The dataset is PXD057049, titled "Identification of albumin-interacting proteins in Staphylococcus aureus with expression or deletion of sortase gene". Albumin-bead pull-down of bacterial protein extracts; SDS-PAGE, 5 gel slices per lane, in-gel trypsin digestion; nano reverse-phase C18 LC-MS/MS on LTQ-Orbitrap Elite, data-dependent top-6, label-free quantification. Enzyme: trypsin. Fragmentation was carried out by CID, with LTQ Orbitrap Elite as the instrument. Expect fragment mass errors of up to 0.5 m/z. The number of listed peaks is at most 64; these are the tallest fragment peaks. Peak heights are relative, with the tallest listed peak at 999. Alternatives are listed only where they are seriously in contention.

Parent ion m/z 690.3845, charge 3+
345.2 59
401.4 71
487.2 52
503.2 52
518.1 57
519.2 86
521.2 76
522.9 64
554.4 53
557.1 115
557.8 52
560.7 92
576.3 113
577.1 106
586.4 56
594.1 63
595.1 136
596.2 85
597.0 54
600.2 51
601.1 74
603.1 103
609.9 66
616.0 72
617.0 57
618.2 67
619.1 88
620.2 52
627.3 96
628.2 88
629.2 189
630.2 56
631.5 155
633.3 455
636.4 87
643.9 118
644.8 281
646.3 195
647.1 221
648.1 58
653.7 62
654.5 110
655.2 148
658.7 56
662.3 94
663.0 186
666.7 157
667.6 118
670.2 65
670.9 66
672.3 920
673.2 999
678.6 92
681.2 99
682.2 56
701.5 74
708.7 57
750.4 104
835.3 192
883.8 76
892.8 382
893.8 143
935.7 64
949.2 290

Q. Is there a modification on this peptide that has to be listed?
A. No.

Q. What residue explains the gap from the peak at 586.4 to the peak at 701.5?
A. Between the peaks lies a gap of 115.1, matching aspartate (D), for which the residue mass is 115.0.

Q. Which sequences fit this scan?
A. ATIDGLQNLKNAEDVAKLR (prob. 99%)

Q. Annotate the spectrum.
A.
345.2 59 ?
401.4 71 b4+
487.2 52 ?
503.2 52 ?
518.1 57 ?
519.2 86 ?
521.2 76 ?
522.9 64 ?
554.4 53 ?
557.1 115 ?
557.8 52 ?
560.7 92 ?
576.3 113 ?
577.1 106 ?
586.4 56 y5+
594.1 63 ?
595.1 136 ?
596.2 85 ?
597.0 54 ?
600.2 51 ?
601.1 74 ?
603.1 103 ?
609.9 66 ?
616.0 72 ?
617.0 57 ?
618.2 67 ?
619.1 88 ?
620.2 52 ?
627.3 96 ?
628.2 88 ?
629.2 189 y11++
630.2 56 ?
631.5 155 ?
633.3 455 y17+++
636.4 87 ?
643.9 118 ?
644.8 281 ?
646.3 195 ?
647.1 221 ?
648.1 58 ?
653.7 62 ?
654.5 110 ?
655.2 148 ?
658.7 56 ?
662.3 94 ?
663.0 186 ?
666.7 157 ?
667.6 118 ?
670.2 65 ?
670.9 66 ?
672.3 920 ?
673.2 999 ?
678.6 92 ?
681.2 99 ?
682.2 56 ?
701.5 74 y6+
708.7 57 ?
750.4 104 y13++
835.3 192 y15++
883.8 76 ?
892.8 382 y16++
893.8 143 ?
935.7 64 ?
949.2 290 y17++

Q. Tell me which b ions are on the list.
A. b4.